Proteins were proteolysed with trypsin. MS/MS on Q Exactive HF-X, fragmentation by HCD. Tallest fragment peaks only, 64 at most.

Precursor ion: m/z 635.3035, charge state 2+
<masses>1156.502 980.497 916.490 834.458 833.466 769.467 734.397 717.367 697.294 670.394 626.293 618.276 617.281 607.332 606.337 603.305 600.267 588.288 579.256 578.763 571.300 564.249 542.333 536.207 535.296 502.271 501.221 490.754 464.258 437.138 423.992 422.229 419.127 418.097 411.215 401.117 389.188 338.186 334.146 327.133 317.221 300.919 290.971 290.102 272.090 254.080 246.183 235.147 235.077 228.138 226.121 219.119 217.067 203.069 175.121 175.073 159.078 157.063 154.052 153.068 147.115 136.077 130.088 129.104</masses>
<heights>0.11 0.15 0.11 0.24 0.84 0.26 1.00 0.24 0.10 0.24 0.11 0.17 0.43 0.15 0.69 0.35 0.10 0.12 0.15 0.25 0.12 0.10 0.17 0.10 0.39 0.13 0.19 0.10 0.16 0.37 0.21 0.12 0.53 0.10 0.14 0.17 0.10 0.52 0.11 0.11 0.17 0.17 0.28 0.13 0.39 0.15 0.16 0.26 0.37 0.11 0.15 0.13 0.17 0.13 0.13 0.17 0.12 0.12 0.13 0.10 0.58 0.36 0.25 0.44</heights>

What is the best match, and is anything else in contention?
1) DSSM[+15.9949]VQAAM[+15.9949]AVK (confidence 99%)

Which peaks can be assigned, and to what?
129.104 -> y1-H2O; 130.088 -> y1-NH3; 147.115 -> y1; 175.073 -> a2; 203.069 -> b2; 217.067 -> internal-SM[+15.9949]-H2O; 228.138 -> internal-VQ; 235.077 -> internal-SM[+15.9949]; 246.183 -> y2; 272.090 -> b3-H2O; 290.102 -> b3; 317.221 -> y3; 334.146 -> internal-SM[+15.9949]V; 389.188 -> internal-AM[+15.9949]AV; 419.127 -> b4-H2O; 437.138 -> b4; 464.258 -> y4; 490.754 -> y9^2; 535.296 -> y5; 536.207 -> b5; 542.333 -> y6-CH4SO; 600.267 -> b6-CH4SO; 603.305 -> prec-CH4SO^2; 606.337 -> y6; 626.293 -> prec-H2O^2; 670.394 -> y7-CH4SO; 717.367 -> y7-NH3; 734.397 -> y7; 769.467 -> y8-CH4SO; 833.466 -> y8; 980.497 -> y9

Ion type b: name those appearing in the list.
b2, b3, b4 and b5.

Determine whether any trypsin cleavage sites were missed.
No, none.

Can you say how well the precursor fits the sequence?
Computed m/z 635.2943, giving +14.5 ppm error.